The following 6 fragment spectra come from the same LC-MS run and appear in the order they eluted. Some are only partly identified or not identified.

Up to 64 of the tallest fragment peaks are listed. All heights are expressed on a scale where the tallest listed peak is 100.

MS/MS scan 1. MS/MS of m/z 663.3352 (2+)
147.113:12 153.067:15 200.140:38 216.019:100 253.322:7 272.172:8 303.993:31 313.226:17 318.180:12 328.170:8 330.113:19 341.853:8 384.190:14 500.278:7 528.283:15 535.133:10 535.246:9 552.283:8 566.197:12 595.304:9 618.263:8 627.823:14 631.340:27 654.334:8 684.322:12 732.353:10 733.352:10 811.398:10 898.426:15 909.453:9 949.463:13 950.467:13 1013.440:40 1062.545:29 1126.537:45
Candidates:
  AKLDSSETTM(+15.99)VK, 99%
Bonds covered: 7 of 11
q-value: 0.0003
Protein match: SUMO-activating enzyme subunit 1 (SAE1, A2VE14)
Precursor neutral mass: 1324.656 Da
Identified fragments: 147.11 [y1], 200.14 [b2], 313.23 [b3], 595.30 [y5], 627.82 [y11²⁺], 631.34 [parent-CH4SO²⁺], 654.33 [parent-H2O²⁺], 811.40 [y7], 898.43 [y8], 1013.44 [y9], 1062.55 [y10-CH4SO], 1126.54 [y10]

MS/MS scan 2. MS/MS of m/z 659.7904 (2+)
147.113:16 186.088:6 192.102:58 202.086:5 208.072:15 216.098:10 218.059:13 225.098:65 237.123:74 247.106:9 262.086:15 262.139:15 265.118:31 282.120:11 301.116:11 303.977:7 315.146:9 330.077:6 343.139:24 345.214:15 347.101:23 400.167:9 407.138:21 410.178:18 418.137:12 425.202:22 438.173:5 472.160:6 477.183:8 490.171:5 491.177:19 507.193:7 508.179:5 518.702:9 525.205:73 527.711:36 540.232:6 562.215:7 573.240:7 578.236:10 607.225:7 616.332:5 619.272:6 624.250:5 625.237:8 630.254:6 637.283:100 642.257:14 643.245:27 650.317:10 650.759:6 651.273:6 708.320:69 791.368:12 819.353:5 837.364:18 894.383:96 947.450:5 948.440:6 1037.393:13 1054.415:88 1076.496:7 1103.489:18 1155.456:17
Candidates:
  SQGGEDEGPLSDK, 90%
Bonds covered: 4 of 12
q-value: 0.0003
Protein match: Repressor of RNA polymerase III transcription MAF1 homolog (MAF1, A5D9C6)
Precursor neutral mass: 1317.566 Da
Identified fragments: 147.11 [y1], 216.10 [b2], 262.14 [y2], 616.33 [y6], 651.27 [parent-NH3²⁺], 1103.49 [y11], 1155.46 [b12-NH3]
Likely co-fragmented peptide: YTC(+57.02)GEAPDYDK (2+), giving 265.12 [b2], 425.20 [y3], 540.23 [y4], 637.28 [y5], 708.32 [y6], 837.36 [y7], 894.38 [y8], 1054.42 [y9]

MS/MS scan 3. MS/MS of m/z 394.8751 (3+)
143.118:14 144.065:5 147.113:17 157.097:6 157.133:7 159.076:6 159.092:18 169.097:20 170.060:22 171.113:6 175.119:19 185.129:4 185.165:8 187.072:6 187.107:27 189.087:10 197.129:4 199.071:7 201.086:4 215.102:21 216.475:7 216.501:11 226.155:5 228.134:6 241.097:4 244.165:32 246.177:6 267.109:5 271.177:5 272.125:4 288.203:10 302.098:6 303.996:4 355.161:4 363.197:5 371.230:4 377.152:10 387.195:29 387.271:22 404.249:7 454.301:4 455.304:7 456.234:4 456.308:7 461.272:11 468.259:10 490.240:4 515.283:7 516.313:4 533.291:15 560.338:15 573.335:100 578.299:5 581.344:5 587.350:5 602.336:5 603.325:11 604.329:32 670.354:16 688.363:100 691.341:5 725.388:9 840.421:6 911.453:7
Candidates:
  TGIADGSLSHPK, 90%
Bonds covered: 8 of 11
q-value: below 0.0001
Protein match: Paralemmin 2 (PALM2, A0ABI0P5V1)
Precursor neutral mass: 1181.603 Da
Identified fragments: 147.11 [y1], 159.08 [b2], 226.16 [y2-H2O], 244.17 [y2], 363.20 [y7²⁺], 456.23 [y9²⁺], 468.26 [y4], 581.34 [y5], 725.39 [y7], 840.42 [y8], 911.45 [y9]
Likely co-fragmented peptide: VDGEVLR (2+), giving 175.12 [y1], 215.10 [b2], 272.13 [b3], 288.20 [y2], 387.27 [y3], 516.31 [y4], 573.34 [y5], 688.36 [y6]

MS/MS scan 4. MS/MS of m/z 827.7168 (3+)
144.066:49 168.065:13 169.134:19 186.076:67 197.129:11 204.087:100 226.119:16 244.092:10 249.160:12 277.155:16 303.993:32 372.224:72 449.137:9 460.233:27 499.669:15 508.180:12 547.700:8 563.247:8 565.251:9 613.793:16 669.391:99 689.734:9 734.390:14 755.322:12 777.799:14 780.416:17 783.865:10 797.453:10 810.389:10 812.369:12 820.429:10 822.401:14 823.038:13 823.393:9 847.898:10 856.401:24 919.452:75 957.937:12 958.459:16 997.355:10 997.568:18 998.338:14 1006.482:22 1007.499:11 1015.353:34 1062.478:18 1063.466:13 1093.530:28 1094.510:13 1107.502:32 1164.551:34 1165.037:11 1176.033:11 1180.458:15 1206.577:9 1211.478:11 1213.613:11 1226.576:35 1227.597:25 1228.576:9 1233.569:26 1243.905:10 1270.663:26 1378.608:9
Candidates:
  QGHSDNC(+57.02)DTPVGSESLQPSLPQK, 90%
Bonds covered: 6 of 22
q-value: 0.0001
Precursor neutral mass: 2480.129 Da
Identified fragments: 372.22 [y3], 499.67 [b9-NH3²⁺], 508.18 [b9²⁺], 547.70 [b10-H2O²⁺], 669.39 [y6], 777.80 [b15-NH3²⁺], 797.45 [y7], 997.57 [y9], 1015.35 [b9], 1211.48 [b11], 1270.66 [y12]

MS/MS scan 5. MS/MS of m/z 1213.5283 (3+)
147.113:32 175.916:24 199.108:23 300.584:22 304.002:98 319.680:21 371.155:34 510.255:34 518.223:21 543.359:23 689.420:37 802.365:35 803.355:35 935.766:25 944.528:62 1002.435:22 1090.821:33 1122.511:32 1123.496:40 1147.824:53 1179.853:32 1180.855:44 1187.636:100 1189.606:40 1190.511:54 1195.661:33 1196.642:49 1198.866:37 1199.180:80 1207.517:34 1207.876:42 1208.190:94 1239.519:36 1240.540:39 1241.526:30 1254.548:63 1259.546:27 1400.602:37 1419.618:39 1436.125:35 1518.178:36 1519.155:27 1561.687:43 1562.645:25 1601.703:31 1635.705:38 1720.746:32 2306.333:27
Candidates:
  TPGDFSYAYEKPETTTRSPDEEGYDYEAYEK, 90%
Bonds covered: 12 of 30
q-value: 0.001
Protein match: Microtubule associated protein 1B (MAP1B, A0A3Q1MTY6)
Precursor neutral mass: 3637.563 Da
Identified fragments: 147.11 [y1], 199.11 [b2], 371.16 [b4], 510.26 [y4], 518.22 [b5], 802.37 [y6], 1002.44 [b9], 1122.51 [b20²⁺], 1190.51 [y20²⁺], 1207.52 [parent-H2O³⁺], 1241.53 [b11-H2O], 1254.55 [y21²⁺], 1259.55 [b11], 1400.60 [y23²⁺], 1436.13 [y24²⁺], 1720.75 [y29²⁺]

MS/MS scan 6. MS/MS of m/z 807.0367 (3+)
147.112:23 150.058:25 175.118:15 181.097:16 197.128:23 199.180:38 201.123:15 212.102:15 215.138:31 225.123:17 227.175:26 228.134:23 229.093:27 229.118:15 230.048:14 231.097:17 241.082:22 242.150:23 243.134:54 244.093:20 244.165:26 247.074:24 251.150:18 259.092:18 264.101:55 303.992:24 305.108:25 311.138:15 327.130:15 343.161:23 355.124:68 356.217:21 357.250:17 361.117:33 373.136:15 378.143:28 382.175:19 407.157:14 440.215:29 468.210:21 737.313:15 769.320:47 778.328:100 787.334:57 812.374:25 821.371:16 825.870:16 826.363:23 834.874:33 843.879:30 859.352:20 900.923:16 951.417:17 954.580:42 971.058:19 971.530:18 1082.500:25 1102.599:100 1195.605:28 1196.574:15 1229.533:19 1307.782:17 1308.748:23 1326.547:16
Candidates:
  EENLSMHQM(+15.99)LDQTLLELNNM, 75%
  EENLSM(+15.99)HQMLDQTLLELNNM, 15%
The doubt is over which residue is modified.
Protein match: Tropomyosin alpha-4 chain (TPM1, A0A3Q1N0N4)
Precursor neutral mass: 2418.088 Da
Identified fragments for the leading candidate: 150.06 [y1], 231.10 [a2], 241.08 [b2-H2O], 247.07 [y2-NH3], 259.09 [b2], 264.10 [y2], 355.12 [b3-H2O], 356.22 [int. LLE], 361.12 [y3-NH3], 373.14 [b3], 378.14 [y3], 468.21 [b4-H2O], 778.33 [b13-H2O²⁺], 787.33 [b13²⁺], 834.87 [b14-H2O²⁺], 843.88 [b14²⁺], 1229.53 [b10], 1326.55 [b11-H2O]

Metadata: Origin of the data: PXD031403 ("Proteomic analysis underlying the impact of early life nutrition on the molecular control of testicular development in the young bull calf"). Organism: Bos taurus. Experimental condition: material: testes parenchyma. The digest was prepared with trypsin. Acquired on Q Exactive with HCD.